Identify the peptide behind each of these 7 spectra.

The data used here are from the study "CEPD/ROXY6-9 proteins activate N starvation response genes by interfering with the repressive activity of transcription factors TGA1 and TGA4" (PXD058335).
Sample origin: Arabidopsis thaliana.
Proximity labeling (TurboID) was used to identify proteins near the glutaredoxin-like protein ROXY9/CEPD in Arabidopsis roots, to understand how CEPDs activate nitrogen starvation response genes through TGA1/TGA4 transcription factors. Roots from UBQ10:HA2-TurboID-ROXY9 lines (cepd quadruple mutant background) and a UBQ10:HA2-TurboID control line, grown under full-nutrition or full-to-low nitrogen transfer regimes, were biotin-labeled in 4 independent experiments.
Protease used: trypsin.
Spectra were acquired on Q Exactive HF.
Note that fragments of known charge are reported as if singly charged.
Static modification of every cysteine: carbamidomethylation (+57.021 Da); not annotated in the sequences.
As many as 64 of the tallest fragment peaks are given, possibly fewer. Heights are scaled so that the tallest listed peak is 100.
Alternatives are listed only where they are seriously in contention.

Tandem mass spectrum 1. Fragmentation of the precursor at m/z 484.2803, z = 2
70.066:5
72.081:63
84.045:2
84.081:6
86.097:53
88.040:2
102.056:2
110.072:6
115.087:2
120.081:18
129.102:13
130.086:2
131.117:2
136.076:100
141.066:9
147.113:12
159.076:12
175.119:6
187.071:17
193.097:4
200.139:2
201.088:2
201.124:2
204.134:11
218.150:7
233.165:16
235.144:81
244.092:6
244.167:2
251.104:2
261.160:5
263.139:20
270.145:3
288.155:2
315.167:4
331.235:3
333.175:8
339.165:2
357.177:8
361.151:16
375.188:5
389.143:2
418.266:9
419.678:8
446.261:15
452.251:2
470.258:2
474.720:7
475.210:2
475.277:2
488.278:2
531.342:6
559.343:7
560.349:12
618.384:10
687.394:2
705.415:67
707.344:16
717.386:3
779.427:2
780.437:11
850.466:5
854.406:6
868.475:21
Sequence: VYSSISLAK (prob. 0.90)
Modifications: none | Theoretical neutral mass: 966.5386 Da
Assigned peaks:
136.076: imm Y
235.144: a2
705.415: y7
72.081: imm V
86.097: imm L/I
868.475: y8
263.139: b2
129.102: y1-H2O
147.113: y1
618.384: y6
418.266: y4
218.150: y2
84.081: imm K-NH3
375.188: int. SSIS
850.466: y8-H2O
270.145: int. SSI-H2O
331.235: y3
288.155: int. SSI
130.086: y1-NH3
475.277: prec-H2O^2+
251.104: int. YS
201.124: y2-NH3
200.139: y2-H2O

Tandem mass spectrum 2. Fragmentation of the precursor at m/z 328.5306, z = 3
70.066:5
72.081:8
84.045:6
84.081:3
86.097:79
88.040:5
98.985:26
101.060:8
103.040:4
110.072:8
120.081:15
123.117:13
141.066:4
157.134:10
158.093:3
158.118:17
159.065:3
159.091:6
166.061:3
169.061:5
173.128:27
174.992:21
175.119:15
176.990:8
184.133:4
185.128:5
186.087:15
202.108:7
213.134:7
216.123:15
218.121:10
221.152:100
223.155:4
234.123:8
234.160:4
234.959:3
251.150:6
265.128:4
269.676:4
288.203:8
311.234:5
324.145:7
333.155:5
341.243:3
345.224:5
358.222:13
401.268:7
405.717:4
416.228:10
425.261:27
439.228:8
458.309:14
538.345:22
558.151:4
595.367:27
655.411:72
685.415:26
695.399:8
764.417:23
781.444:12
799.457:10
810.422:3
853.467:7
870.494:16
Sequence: LANFLHIR (prob. 0.99)
Modifications: none | Theoretical neutral mass: 982.5712 Da
Assigned peaks:
86.097: imm L/I
425.261: y3
685.415: y5
538.345: y4
870.494: y7
120.081: imm F
175.119: y1
157.134: a2
799.457: y6
288.203: y2
110.072: imm H
853.467: y7-NH3
213.134: y3^2+
185.128: b2
333.155: int. ANF
269.676: y4^2+
158.093: y1-NH3

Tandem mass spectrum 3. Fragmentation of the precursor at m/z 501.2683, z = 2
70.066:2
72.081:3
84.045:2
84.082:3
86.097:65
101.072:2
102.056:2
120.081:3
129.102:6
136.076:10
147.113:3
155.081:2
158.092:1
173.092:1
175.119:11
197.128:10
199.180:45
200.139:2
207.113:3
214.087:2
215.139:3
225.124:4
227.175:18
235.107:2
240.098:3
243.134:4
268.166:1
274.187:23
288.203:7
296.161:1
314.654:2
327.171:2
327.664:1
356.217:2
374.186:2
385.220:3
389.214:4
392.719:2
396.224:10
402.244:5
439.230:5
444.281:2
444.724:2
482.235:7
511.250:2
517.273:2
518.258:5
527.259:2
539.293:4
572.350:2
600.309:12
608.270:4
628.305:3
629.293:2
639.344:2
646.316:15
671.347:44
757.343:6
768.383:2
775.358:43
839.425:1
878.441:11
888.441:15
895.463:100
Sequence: ILEQEDVR (prob. 0.99)
Modifications: none | Theoretical neutral mass: 1000.5189 Da
Assigned peaks:
86.097: imm L/I
199.180: a2
775.358: y6
274.187: y2
227.175: b2
646.316: y5
888.441: y7
175.119: y1
757.343: y6-H2O
518.258: y4
243.134: int. LE
389.214: y3
225.124: int. LE-H2O
72.081: imm V
215.139: int. LE-CO
628.305: y5-H2O
102.056: imm E
101.072: imm Q
444.724: y7^2+
84.045: imm E-H2O
314.654: y5-H2O^2+
356.217: b3
629.293: y5-NH3
158.092: y1-NH3

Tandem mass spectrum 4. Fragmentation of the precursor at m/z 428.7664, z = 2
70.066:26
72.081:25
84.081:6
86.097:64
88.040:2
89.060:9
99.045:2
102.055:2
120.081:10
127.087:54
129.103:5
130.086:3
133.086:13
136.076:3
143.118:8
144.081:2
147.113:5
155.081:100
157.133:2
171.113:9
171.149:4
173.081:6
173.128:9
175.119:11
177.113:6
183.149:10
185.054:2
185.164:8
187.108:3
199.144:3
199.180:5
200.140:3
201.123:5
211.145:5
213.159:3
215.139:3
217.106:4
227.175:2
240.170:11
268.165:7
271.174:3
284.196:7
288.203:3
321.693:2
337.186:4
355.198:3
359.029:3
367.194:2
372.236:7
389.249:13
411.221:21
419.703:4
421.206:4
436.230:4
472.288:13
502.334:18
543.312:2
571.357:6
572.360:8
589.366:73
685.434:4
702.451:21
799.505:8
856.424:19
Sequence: GPISITLR (prob. 0.99)
Modifications: none | Theoretical neutral mass: 855.5178 Da
Assigned peaks:
155.081: b2
589.366: y5
86.097: imm L/I
127.087: a2
70.066: imm P
702.451: y6
502.334: y4
389.249: y3
175.119: y1
240.170: a3
183.149: int. PI-CO
173.128: int. IS-CO
799.505: y7
268.165: b3
571.357: y5-H2O
201.123: int. IS
211.145: int. PI
337.186: b4-H2O
288.203: y2
215.139: int. IT
271.174: y2-NH3
355.198: b4

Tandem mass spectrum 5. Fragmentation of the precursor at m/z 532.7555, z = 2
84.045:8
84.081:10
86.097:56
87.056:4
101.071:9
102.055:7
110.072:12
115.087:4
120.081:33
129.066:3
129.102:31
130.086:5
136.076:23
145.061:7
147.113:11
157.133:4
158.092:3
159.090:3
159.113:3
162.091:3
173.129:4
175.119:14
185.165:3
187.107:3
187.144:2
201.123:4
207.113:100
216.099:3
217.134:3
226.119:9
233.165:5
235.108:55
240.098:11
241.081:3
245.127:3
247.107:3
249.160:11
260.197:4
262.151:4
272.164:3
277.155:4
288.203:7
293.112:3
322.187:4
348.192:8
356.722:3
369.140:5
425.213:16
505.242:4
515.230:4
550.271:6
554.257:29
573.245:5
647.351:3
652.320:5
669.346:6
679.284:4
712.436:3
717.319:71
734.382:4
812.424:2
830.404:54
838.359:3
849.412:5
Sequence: SGADSMLDIR (prob. 0.99)
Modifications: none | Theoretical neutral mass: 1063.4968 Da
Assigned peaks:
86.097: imm L/I
425.213: y7^2+
175.119: y1
288.203: y2
145.061: b2
849.412: y7
734.382: y6
216.099: b3
647.351: y5
158.092: y1-NH3

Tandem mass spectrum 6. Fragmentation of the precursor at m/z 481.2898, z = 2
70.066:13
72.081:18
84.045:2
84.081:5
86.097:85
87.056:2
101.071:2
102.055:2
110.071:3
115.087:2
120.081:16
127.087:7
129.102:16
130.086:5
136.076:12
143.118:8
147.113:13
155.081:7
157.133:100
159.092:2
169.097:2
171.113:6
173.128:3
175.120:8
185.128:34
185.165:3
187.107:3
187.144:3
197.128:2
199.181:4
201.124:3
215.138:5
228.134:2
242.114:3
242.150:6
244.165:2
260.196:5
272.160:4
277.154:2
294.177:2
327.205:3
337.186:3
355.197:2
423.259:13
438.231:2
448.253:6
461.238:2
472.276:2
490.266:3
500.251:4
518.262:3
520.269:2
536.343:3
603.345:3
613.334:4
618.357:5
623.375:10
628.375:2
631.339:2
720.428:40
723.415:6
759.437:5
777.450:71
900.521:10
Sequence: ALGPSIYLK (prob. 0.99)
Modifications: none | Theoretical neutral mass: 960.5644 Da
Assigned peaks:
157.133: a2
86.097: imm L/I
777.450: y7
720.428: y6
185.128: b2
129.102: y1-H2O
147.113: y1
423.259: y3
70.066: imm P
136.076: imm Y
623.375: y5
143.118: int. LG-CO
127.087: int. GP-CO
155.081: int. GP
242.150: b3
171.113: int. LG
759.437: y7-H2O
260.196: y2
84.081: imm K-NH3
130.086: y1-NH3
173.128: int. SI-CO
201.124: int. SI
242.114: int. GPS
536.343: y4
355.197: int. LGPS
461.238: int. PSIY
277.154: int. IY

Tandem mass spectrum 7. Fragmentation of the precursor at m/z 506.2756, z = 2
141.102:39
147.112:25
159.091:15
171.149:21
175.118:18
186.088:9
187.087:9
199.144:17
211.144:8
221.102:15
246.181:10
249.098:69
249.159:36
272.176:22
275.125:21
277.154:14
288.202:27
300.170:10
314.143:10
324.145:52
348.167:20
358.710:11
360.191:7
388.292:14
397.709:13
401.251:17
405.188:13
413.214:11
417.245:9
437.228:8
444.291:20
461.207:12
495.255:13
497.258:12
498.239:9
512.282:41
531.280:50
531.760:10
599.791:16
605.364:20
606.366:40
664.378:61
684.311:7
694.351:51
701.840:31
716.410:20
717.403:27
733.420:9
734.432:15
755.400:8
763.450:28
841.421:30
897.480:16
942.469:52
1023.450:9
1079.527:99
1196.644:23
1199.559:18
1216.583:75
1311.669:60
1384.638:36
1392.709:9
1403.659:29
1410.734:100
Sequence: [-17.0265]-QHVGYGLVR (prob. 0.90)
Modifications: cyclisation to pyroglutamate on the N-terminus | Theoretical neutral mass: 1010.5298 Da
Assigned peaks:
249.098: b2
664.378: y6
763.450: y7
444.291: y4
348.167: b3
175.118: y1
221.102: a2
405.188: b4